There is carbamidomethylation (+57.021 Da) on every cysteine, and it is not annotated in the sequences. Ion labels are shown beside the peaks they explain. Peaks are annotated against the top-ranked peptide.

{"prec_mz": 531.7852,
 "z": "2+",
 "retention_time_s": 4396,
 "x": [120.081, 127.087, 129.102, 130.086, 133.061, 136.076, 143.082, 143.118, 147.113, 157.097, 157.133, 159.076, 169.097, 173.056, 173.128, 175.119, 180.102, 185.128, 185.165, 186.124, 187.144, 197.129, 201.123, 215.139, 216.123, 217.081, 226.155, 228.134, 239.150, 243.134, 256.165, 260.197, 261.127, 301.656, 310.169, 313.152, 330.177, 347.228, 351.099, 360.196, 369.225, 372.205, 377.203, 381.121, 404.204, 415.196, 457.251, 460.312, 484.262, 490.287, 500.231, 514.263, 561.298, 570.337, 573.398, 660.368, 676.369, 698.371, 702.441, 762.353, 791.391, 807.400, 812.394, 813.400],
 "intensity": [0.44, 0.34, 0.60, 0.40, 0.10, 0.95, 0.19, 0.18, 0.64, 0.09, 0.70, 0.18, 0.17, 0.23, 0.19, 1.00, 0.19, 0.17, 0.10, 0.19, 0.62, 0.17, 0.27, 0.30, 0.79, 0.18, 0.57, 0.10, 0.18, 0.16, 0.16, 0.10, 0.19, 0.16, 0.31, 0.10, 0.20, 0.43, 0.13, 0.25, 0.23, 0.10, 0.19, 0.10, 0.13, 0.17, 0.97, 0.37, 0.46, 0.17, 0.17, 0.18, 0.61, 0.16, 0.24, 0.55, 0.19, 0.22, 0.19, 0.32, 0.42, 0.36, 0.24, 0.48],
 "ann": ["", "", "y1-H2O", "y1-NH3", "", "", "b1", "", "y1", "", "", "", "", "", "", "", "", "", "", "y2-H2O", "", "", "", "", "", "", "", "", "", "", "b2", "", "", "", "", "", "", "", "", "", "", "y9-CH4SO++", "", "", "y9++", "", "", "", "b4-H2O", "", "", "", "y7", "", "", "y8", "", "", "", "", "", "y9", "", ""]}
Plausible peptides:
- [+43.0058]-VIM[+15.9949]VGSGGVGK, probable
Modifications: carbamylation on the N-terminus and oxidation on M3 | Molecular formula: C44H79N13O15S | Calculated mass: 1061.5539 Da | Mass error: +1.8 ppm | Explained intensity: 22% | Bonds covered: 5 of 10 | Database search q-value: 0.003 | Precursor neutral mass: 1061.556 Da

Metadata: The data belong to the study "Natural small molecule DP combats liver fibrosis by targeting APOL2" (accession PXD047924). Species sampled: Homo sapiens. The proteins had been digested by trypsin. How were the spectra acquired? On Q Exactive, using HCD.